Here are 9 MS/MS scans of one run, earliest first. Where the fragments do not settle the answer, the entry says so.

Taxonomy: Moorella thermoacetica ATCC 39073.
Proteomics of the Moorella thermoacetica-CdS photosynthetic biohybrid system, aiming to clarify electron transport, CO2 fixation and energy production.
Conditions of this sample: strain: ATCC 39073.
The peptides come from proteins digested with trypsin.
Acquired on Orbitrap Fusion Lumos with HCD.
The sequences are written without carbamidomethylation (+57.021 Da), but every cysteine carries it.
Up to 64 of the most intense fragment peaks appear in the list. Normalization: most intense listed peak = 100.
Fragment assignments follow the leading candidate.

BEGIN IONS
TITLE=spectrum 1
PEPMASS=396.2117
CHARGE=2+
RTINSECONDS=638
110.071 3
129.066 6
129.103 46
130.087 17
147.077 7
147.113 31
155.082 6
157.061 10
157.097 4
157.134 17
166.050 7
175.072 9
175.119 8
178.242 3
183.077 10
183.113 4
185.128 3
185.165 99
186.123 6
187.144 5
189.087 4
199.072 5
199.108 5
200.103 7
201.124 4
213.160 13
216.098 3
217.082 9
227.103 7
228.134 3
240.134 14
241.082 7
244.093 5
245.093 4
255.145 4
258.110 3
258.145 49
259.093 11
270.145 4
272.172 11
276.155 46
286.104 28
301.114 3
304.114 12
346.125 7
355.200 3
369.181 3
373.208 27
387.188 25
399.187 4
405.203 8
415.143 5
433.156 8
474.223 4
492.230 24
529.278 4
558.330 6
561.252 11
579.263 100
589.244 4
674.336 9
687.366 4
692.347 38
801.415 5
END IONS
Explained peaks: 147.113 (y1 +K); 276.155 (y2 +E); 492.230 (y4 +SE); 579.263 (y5 +S); 692.347 (y6 +L); 213.160 (b2 +VL); 129.103 (y1-H2O); 130.087 (y1-NH3); 258.145 (y2-H2O); 387.188 (y3-H2O); 474.223 (y4-H2O); 561.252 (y5-H2O); 674.336 (y6-H2O); 185.165 (a2); 147.077 (int SS-CO); 157.061 (int SS-H2O); 175.072 (int SS); 183.113 (int LS-H2O); 189.087 (int SE-CO); 199.072 (int SE-H2O); 201.124 (int LS); 217.082 (int SE); 241.082 (int EE-H2O); 259.093 (int EE); 286.104 (int SSE-H2O); 304.114 (int SSE); 346.125 (int SEE); 433.156 (int SSEE)
Likeliest peptide: VLSSEEK
ID confidence: 98%
Mods: none
Formula: C33H58N8O14
Bond coverage: 5 of 6
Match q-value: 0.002
From protein: Co-chaperonin GroES (groES, Q2RL14)

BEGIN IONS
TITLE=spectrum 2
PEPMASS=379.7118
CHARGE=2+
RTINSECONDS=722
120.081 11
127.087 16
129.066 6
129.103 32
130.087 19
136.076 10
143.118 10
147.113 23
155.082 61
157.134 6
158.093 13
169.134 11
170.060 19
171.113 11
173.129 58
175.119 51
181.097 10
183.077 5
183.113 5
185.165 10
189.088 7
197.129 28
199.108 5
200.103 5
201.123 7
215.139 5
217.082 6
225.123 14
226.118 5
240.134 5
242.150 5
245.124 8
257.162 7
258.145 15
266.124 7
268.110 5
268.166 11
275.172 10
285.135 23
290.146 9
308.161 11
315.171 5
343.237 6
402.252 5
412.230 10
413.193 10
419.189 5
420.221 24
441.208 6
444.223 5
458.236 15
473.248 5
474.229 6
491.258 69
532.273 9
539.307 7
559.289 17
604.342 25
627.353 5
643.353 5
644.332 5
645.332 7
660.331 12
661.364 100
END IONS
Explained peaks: 175.119 (y1 +R); 420.221 (y4 +GTS); 491.258 (y5 +A); 604.342 (y6 +I); 661.364 (y7 +G); 155.082 (b2 +PG); 268.166 (b3 +I); 158.093 (y1-NH3); 245.124 (y2-NH3); 473.248 (y5-H2O); 474.229 (y5-NH3); 643.353 (y7-H2O); 644.332 (y7-NH3); 127.087 (a2); 129.066 (int AG); 143.118 (int GI-CO); 171.113 (int GI); 189.088 (int TS); 242.150 (int GIA)
Likeliest peptide: PGIAGTSR
ID confidence: 85%
Mods: none
Formula: C31H55N11O11
Bond coverage: 5 of 7

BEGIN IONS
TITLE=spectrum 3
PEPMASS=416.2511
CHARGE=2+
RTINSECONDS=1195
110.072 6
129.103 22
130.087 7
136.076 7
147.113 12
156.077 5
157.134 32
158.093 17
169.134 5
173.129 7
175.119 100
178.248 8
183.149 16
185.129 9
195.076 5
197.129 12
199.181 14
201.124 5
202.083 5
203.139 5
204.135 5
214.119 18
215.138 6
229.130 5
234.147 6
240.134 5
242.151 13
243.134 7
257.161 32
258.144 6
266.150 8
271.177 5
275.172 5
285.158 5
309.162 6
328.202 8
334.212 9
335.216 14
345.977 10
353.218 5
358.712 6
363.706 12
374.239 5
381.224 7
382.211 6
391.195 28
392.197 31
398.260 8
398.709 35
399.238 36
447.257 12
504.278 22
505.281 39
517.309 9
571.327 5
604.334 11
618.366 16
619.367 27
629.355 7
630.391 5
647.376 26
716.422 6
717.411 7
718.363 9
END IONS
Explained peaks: 147.113 (y1 +K); 275.172 (y2 +Q); 447.257 (y4 +TA); 647.376 (y6 +SI); 185.129 (b2 +AL); 129.103 (y1-H2O); 130.087 (y1-NH3); 257.161 (y2-H2O); 258.144 (y2-NH3); 157.134 (a2)
Likeliest peptide: ALSITAQK
ID confidence: 65%

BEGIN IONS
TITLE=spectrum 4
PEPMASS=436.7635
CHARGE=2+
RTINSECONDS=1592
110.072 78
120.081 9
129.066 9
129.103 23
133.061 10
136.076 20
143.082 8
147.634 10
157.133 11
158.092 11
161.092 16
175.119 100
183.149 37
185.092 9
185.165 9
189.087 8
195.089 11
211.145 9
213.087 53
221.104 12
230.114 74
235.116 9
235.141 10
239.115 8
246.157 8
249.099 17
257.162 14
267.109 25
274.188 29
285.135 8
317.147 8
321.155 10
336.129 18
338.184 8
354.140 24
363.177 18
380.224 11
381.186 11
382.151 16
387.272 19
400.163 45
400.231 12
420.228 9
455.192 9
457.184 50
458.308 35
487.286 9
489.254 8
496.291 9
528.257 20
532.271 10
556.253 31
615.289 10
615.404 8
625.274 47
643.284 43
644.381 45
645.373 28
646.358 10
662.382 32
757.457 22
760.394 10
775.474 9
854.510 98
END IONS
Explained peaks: 175.119 (y1 +R); 246.157 (y2 +A); 458.308 (y4 +VL); 380.224 (y7 2+ +AET); 158.092 (y1-NH3); 157.133 (a2)
Likeliest peptide: LAETVLAR
ID confidence: 55%

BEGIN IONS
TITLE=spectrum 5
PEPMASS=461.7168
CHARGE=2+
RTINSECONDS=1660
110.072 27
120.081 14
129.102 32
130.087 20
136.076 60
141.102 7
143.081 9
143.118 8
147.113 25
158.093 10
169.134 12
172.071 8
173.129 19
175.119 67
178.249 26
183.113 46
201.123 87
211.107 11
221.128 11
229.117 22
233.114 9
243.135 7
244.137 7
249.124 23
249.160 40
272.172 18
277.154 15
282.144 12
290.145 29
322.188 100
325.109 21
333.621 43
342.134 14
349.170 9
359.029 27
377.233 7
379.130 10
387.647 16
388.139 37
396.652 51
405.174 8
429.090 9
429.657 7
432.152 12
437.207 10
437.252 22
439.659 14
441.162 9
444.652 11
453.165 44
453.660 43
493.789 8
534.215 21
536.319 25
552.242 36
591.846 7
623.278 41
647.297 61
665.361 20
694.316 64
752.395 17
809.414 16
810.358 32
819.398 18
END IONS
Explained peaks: 175.119 (y1 +R); 322.188 (y2 +F); 552.242 (y4 +DD); 623.278 (y5 +A); 694.316 (y6 +A); 229.117 (b2 +EV); 158.093 (y1-NH3); 211.107 (b2-H2O); 282.144 (b3-H2O); 201.123 (a2); 120.081 (imm. F)
Likeliest peptide: EVAADDFR
ID confidence: 98%
Mods: none
Formula: C39H59N11O15
Bond coverage: 5 of 7
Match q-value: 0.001

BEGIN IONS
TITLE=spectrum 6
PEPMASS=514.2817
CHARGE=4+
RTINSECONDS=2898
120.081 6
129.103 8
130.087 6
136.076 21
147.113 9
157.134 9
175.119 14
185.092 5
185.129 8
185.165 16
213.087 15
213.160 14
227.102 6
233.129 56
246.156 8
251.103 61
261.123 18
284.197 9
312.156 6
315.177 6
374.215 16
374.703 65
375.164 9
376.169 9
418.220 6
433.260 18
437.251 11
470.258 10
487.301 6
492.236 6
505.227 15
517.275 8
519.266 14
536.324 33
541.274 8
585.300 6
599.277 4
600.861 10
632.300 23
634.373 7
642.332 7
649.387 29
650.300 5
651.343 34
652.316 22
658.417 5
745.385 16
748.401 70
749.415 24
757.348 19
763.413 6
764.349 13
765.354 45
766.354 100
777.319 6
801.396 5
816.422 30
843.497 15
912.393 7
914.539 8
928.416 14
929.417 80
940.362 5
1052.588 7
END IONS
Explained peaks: 147.113 (y1 +K); 600.861 (y10 2+); 649.387 (y11 2+ +P); 433.260 (y11 3+); 315.177 (b3 +GTR); 541.274 (b5 +PE); 757.348 (b7 +TD); 129.103 (y1-H2O); 130.087 (y1-NH3); 120.081 (imm. F)
Likeliest peptide: GTRPETDPELRPQFALVK
ID confidence: 90%
Mods: none
Formula: C91H148N26O28
Bond coverage: 5 of 17
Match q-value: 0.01
Probably co-isolated: VLALDGVDAR, 2+, precursor 514.79. Ions: 175.119 (y1); 213.160 (b2); 246.156 (y2); 284.197 (b3); 517.275 (y5); 632.300 (y6); 745.385 (y7); 816.422 (y8)

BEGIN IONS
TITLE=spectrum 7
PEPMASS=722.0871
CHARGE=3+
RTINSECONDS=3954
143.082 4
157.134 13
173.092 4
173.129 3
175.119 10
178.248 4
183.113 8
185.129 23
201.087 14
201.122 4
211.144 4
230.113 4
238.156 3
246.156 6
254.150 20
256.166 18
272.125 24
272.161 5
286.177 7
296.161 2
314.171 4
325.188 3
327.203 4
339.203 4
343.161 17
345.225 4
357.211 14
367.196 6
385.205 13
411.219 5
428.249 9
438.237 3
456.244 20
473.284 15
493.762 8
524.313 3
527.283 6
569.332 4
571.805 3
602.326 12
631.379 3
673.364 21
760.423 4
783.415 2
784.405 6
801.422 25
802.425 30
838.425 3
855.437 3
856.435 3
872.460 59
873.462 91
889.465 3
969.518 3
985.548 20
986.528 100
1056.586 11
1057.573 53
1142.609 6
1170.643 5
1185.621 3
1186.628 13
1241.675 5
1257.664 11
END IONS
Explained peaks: nothing assigned
Likeliest peptide: none found
Several fragments fit a peptide of similar m/z: LAAEAIAQAEGAVAR, 2+, precursor 720.89. Ions: 175.119 (y1); 185.129 (b2); 246.156 (y2); 256.166 (b3); 345.225 (y3); 385.205 (b4); 456.244 (b5); 473.284 (y5); 569.332 (b6); 602.326 (y6); 673.364 (y7); 801.422 (y8); 872.460 (y9); 985.548 (y10); 1056.586 (y11); 1185.621 (y12)

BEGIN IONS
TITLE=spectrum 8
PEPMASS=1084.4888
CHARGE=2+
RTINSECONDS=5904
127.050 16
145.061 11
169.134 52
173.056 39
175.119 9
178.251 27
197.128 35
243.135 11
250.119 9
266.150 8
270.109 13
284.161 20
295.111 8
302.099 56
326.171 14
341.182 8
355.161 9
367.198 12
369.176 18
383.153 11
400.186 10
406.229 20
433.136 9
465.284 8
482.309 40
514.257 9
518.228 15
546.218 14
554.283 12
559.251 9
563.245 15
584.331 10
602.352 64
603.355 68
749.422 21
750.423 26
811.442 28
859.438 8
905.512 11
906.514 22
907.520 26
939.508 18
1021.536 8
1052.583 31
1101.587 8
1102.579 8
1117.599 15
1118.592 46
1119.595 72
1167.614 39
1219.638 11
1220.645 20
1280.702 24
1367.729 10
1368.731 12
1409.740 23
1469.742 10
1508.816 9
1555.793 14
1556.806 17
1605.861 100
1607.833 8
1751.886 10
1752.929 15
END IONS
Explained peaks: nothing assigned
Likeliest peptide: unknown

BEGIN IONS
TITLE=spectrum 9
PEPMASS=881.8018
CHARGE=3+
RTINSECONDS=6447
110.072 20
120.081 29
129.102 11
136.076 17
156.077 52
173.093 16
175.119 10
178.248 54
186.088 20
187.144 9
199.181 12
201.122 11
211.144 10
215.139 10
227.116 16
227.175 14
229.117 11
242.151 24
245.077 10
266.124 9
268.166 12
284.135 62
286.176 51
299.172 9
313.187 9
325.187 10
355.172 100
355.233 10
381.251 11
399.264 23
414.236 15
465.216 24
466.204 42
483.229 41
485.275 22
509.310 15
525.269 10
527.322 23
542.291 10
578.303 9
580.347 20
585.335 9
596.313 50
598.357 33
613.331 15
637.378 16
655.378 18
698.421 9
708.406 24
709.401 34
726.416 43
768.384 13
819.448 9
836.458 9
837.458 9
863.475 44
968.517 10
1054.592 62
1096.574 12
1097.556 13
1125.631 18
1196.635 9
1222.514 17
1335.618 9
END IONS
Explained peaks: 175.119 (y1 +R); 1054.592 (y10); 1125.631 (y11 +A); 215.139 (b2 +TL); 585.335 (b5 +IQE); 187.144 (a2); 120.081 (imm. F)
Likeliest peptide: TLIQETGEDSFAILAPAGEELLLGR
ID confidence: 60%